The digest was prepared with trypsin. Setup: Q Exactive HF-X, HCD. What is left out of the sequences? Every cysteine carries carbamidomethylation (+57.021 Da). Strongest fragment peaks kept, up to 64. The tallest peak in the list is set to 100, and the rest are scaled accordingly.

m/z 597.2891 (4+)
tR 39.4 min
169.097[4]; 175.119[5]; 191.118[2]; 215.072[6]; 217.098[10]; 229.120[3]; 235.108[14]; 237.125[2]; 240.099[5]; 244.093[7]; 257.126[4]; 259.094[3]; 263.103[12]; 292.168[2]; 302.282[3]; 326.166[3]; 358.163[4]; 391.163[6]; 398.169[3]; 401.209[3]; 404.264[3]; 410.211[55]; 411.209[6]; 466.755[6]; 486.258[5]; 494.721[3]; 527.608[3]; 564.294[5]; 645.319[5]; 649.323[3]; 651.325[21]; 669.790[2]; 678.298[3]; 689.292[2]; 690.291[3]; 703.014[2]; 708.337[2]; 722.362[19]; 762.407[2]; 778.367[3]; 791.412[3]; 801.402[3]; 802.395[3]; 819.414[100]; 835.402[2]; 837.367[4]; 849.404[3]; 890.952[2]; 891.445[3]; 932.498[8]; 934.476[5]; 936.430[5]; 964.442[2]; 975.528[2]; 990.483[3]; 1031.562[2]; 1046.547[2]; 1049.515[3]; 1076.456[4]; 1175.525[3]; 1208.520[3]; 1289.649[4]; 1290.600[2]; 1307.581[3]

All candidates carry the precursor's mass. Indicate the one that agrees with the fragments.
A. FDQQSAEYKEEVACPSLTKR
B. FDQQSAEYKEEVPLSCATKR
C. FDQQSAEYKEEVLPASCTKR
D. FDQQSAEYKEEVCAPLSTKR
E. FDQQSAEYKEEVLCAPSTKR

C (FDQQSAEYKEEVLPASCTKR).

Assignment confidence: 99%
Matched peaks:
| m/z | ion |
|---|---|
| 819.414 | y7 |
| 410.211 | y7^2+ |
| 651.325 | y5 |
| 722.362 | y6 |
| 235.108 | a2 |
| 263.103 | b2 |
| 932.498 | y8 |
| 244.093 | DQ internal |
| 466.755 | y8^2+ |
| 391.163 | b3 |
| 175.119 | y1 |
| 934.476 | y16^2+ |
| 564.294 | y4 |
| 486.258 | KEEV internal |
| 169.097 | PA internal |
| 358.163 | EEV internal |
| 257.126 | QQ internal |
| 1289.649 | y11 |
| 802.395 | y7-NH3 |
| 229.120 | EV internal |
| 678.298 | b11^2+ |
| 259.094 | EE internal |
| 801.402 | y7-H2O |
| 326.166 | y5^2+ |
| 1208.520 | b10-H2O |
| 404.264 | y3 |
| 401.209 | y7-H2O^2+ |
| 527.608 | y13^3+ |
| 292.168 | YK internal |
| 1031.562 | y9 |
| 890.952 | y15^2+ |